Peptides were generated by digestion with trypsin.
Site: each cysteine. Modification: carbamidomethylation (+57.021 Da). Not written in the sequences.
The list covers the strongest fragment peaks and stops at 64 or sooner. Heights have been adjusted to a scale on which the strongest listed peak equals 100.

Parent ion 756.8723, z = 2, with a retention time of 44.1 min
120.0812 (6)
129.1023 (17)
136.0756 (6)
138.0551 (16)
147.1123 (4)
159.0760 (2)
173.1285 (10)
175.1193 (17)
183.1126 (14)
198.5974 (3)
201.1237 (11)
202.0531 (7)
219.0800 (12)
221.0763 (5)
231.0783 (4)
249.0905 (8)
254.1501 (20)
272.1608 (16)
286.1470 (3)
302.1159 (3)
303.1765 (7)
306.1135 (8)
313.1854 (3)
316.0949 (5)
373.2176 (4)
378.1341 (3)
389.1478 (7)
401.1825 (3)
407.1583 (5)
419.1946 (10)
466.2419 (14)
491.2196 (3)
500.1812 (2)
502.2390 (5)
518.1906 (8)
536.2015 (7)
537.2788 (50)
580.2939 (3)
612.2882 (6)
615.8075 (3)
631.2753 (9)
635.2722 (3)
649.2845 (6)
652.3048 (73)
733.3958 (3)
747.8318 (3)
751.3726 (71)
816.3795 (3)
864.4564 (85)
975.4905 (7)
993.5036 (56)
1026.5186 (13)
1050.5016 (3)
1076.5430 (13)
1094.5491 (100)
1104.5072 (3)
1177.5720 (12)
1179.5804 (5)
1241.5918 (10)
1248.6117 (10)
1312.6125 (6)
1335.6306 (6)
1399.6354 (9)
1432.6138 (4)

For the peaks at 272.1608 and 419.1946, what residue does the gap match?
The gap amounts to 147.0338; the matching residue is methionine (M) with oxidation at residue mass 147.0354.

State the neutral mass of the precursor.
By the relation M = (m/z − 1.00728) × 2, M is 1511.730 Da.

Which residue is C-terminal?
That is arginine (R).

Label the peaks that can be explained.
- 1094.5491: y9
- 864.4564: y7
- 652.3048: y5
- 751.3726: y6
- 993.5036: y8
- 537.2788: y4
- 254.1501: b3-H2O
- 175.1193: y1
- 272.1608: b3
- 183.1126: b2-H2O
- 466.2419: y3
- 1076.5430: y9-H2O
- 219.0800: internal-AM(ox)
- 201.1237: b2
- 1241.5918: y10
- 173.1285: a2
- 419.1946: b4
- 631.2753: b6-H2O
- 306.1135: internal-SAM(ox)
- 249.0905: internal-M(ox)T
- 975.4905: y8-H2O
- 303.1765: y2
- 136.0756: imm Y
- 649.2845: b6
- 1312.6125: y11
- 612.2882: y10-H2O²⁺
- 407.1583: internal-SAM(ox)T
- 502.2390: b5-H2O
- 231.0783: internal-M(ox)T-H2O
- 286.1470: y2-NH3
- 635.2722: y5-NH3
- 378.1341: internal-M(ox)TE
- 401.1825: b4-H2O
- 491.2196: internal-M(ox)TEL
- 159.0760: internal-SA

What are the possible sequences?
ISAM(ox)TELVDAYQR
Probability: 0.99
Other candidates: none close

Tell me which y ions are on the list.
y1, y2, y3, y4, y5, y6, y7, y8, y9, y10 and y11.

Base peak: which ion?
Peak at m/z 1094.5491, assigned y9: the last 9 residues (TELVDAYQR), charge 1+.

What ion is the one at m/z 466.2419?
At m/z 466.2419 the ion is y3, which denotes the last 3 residues (YQR), charge 1+.

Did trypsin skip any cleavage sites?
None.